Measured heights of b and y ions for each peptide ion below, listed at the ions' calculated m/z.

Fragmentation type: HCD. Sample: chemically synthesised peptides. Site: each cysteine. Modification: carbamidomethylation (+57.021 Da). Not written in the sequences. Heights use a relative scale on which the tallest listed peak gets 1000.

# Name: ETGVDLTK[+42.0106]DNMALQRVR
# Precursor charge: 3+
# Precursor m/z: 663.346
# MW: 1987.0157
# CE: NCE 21
mass	RelativeIntensity	ion
231.098	40	b2+
387.187	20	b4+
494.279	10	y8++
551.793	50	y9++
636.846	140	y10++
687.370	430	y11++
743.912	240	y12++
801.425	1000	y13++
850.959	40	y14++
879.470	310	y15++
929.994	10	y16++

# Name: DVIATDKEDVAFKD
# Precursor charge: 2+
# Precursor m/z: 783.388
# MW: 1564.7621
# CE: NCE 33
mass	RelativeIntensity	ion
215.103	1000	b2+
262.140	820	y2+
328.187	560	b3+
399.224	190	b4+
409.208	260	y3+
476.243	30	y8++
480.245	190	y4+
500.271	50	b5+
533.756	20	y9++
543.769	10	b10++
579.314	140	y5+
584.280	110	y10++
615.298	20	b6+
619.799	190	y11++
676.341	300	y12++
694.341	70	y6+
716.870	20	b13++
725.875	50	y13++
743.393	20	b7+
823.383	70	y7+
872.436	130	b8+
951.478	130	y8+
987.463	240	b9+
1066.505	140	y9+
1086.531	100	b10+
1157.568	120	b11+
1167.553	270	y10+
1238.590	390	y11+
1304.637	80	b12+
1351.674	90	y12+

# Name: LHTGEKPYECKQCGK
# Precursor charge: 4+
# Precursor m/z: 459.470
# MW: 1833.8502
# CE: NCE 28
mass	RelativeIntensity	ion
147.113	30	y1+
204.134	40	y2+
246.615	10	y4++
251.150	580	b2+
310.663	20	y5++
333.682	10	b6++
352.198	70	b3+
364.165	110	y3+
382.208	10	b7++
390.507	430	y9+++
390.678	220	y6++
409.219	20	b4+
433.206	20	y10+++
463.740	10	b8++
491.238	10	b12+++
492.223	110	y4+
495.227	130	y12+++
528.261	50	b9++
528.910	1000	y13+++
536.731	180	y8++
538.262	150	b5+
563.589	80	b14+++
574.596	380	y14+++
585.258	740	y9++
608.277	30	b10++
620.318	40	y5+
649.305	70	y10++
666.357	40	b6+
713.826	30	y11++
742.337	90	y12++
780.349	60	y6+
792.861	30	y13++
909.392	40	y7+
1072.455	30	y8+
1169.508	20	y9+

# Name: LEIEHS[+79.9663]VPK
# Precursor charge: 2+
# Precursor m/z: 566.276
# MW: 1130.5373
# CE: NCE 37
mass	RelativeIntensity	ion
147.113	240	y1+
243.134	1000	b2+
244.166	850	y2+
324.149	40	y5++
343.234	120	y3+
356.218	50	b3+
445.213	40	y7++
485.261	20	b4+
509.734	20	y8++
510.232	40	y4+
622.320	50	b5+
647.291	20	y5+
776.334	20	y6+
889.418	40	y7+

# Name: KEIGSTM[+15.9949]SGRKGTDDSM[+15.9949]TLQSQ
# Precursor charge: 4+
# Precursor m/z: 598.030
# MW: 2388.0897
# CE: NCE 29
mass	RelativeIntensity	ion
147.076	890	y1+
234.108	1000	y2+
258.145	30	b2+
362.167	70	y3+
371.229	40	b3+
488.909	40	b14+++
527.251	30	b15+++
532.264	40	b10++
556.262	50	b16+++
605.273	50	b17+++
638.956	310	b18+++
676.651	190	b19+++
711.325	30	y20+++
719.337	190	b20+++
732.859	70	b14++
748.347	80	b21+++
790.373	90	b15++
833.889	50	b16++
907.406	60	b17++
957.930	100	b18++
1014.472	110	b19++

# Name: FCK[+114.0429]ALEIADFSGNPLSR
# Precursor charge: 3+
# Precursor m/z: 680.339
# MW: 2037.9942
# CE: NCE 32
mass	RelativeIntensity	ion
175.119	150	y1+
236.648	60	y4++
262.151	80	y2+
308.106	80	b2+
375.235	30	y3+
432.208	60	b6++
439.230	30	y8++
472.288	450	y4+
488.750	40	b7++
524.268	20	b8++
550.244	80	b3+
581.782	50	b9++
586.331	150	y5+
621.281	90	b4+
643.352	730	y6+
653.325	20	y12++
730.384	1000	y7+
734.365	130	b5+
863.408	430	b6+
877.453	490	y8+
889.433	20	b15++
976.492	100	b7+
992.480	570	y9+
1047.529	50	b8+
1063.517	330	y10+
1162.556	70	b9+
1176.601	40	y11+

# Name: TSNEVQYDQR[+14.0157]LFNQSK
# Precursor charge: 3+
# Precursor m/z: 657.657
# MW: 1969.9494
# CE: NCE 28
mass	RelativeIntensity	ion
147.113	30	y1+
189.087	160	b2+
234.145	30	y2+
303.130	40	b3+
432.173	130	b4+
476.246	30	y4+
517.791	280	y8++
531.241	30	b5+
575.304	150	y9++
656.836	610	y10++
720.865	1000	y11++
770.399	860	y12++
834.921	520	y13++
891.942	850	y14++
935.458	240	y15++
1034.574	40	y8+
1312.664	30	y10+

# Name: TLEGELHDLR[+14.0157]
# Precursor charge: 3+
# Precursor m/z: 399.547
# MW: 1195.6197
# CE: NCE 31
mass	RelativeIntensity	ion
189.135	160	y1+
215.139	270	b2+
277.656	640	y4++
302.219	1000	y2+
334.198	310	y5++
398.719	40	y6++
401.203	30	b4+
417.246	510	y3+
427.230	350	y7++
491.751	240	y8++
554.305	660	y4+
667.389	260	y5+
796.431	70	y6+
853.453	170	y7+
982.495	40	y8+

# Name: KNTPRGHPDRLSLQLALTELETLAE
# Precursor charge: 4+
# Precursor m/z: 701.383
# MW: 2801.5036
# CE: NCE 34
mass	RelativeIntensity	ion
148.060	619	y1+
219.098	845	y2+
332.182	71	y3+
396.217	24	b7++
433.229	48	y4+
502.257	36	b9++
534.294	119	b14+++
562.272	12	y5+
571.988	250	b15+++
580.308	12	b10++
595.667	679	b16+++
633.362	619	b17+++
667.045	571	b18+++
680.366	12	b12++
710.059	1000	b19+++
736.908	36	b13++
747.754	333	b20+++
790.768	250	b21+++
791.427	250	b7+
800.937	119	b14++
824.450	179	b22+++
857.479	190	b15++
892.998	548	b16++
949.540	417	b17++
1000.063	143	b18++
1003.507	36	b9+
1064.585	881	b19++
1121.127	179	b20++

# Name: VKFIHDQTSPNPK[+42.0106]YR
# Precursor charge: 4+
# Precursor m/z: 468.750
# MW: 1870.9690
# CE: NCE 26
mass	RelativeIntensity	ion
175.119	40	y1+
228.171	50	b2+
303.174	1000	y4++
338.182	310	y2+
408.722	30	y6++
434.737	30	b7++
485.261	140	b8++
502.762	20	y8++
508.288	270	y3+
528.777	470	b9++
577.304	90	b10++
605.341	980	y4+
625.382	20	b5+
634.325	130	b11++
682.852	20	b12++
719.383	30	y5+
740.409	20	b6+
868.468	20	b7+
969.515	30	b8+
1056.547	90	b9+
1267.643	20	b11+